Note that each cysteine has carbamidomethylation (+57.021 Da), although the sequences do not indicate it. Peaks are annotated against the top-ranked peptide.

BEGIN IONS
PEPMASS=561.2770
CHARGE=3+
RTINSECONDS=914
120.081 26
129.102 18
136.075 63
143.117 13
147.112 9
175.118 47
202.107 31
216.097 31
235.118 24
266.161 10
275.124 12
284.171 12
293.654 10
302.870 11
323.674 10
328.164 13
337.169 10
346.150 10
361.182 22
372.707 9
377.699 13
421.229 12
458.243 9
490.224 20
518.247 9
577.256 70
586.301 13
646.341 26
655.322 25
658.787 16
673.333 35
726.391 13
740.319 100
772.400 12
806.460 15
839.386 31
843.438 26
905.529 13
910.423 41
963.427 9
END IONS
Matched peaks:
175.118,y1 +R
361.182,y3 +AD
490.224,y4 +E
577.256,y5 +S
740.319,y6 +Y
839.386,y7 +V
910.423,y8 +A
458.243,b4
586.301,b5 +Q
293.654,b5++
673.333,b6 +S
337.169,b6++
772.400,b7 +V
843.438,b8 +A
655.322,b6-H2O
328.164,b6-H2O++
377.699,b7-H2O++
143.117,a1
216.097,internal QS
136.075,immonium Y
Best hit: [Acetyl]-KMGVQSVAVYSEADR
P(correct): 55%
Also possible: none
Precursor neutral mass: 1680.809 Da

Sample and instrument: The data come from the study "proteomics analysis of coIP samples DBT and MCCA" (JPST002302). The sample is from Mus musculus. Recorded for this sample: treatment: anti-MCCA antibody pull-down. The proteins had been digested by trypsin. Acquisition details: instrument Q Exactive, fragmentation HCD.